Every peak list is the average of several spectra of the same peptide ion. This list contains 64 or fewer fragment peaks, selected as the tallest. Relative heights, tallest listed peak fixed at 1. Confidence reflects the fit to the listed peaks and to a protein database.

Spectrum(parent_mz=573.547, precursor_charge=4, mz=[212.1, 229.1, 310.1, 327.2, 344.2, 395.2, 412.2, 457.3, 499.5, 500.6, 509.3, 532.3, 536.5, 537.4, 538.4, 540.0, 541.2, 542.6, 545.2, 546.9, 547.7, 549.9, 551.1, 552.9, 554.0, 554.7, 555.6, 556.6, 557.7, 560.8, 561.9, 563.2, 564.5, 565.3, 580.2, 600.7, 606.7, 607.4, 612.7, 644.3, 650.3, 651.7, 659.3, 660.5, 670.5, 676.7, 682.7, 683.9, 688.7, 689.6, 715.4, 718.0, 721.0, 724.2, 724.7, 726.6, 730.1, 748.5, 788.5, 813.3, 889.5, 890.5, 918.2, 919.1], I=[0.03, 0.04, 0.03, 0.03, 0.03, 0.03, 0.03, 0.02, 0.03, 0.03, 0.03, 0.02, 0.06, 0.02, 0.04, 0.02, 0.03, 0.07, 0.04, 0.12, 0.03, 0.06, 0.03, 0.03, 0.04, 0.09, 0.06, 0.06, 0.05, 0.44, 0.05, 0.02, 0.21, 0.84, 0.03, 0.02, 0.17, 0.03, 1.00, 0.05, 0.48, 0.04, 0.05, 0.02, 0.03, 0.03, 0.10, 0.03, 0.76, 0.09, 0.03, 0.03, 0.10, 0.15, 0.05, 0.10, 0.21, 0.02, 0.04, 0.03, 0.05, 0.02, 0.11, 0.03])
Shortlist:
- NNDLPIEHEVIQTEYHVIK 0.99
PTMs: none | Chemical formula: C102H159N27O33 | Calculated monoisotopic mass: 2290.1594 Da | Backbone bonds with an ion: 8 of 18 | Protein: High-affinity glucose transporter ght5 (ght5, P78831) | Species: Schizosaccharomyces pombe | Residues whose order the peaks leave open: P5-E7, H8-Q12, Y15-K19
Annotated peaks: {"y5": 659.3, "y6": 788.5, "y7": 889.5, "y12++": 748.5, "y15++": 918.2, "y15+++": 612.7, "y17+++": 688.7, "y18+++": 726.6, "b2": 229.1, "b3": 344.2, "b4": 457.3, "y16+++ or b6-NH3": 650.3, "y17-H2O+++ or y17-NH3+++": 682.7, "y7 13C": 890.5}

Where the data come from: The specimen is from Schizosaccharomyces pombe. Fragmented using CID. MS2 resolution: low (0.5 m/z tolerance).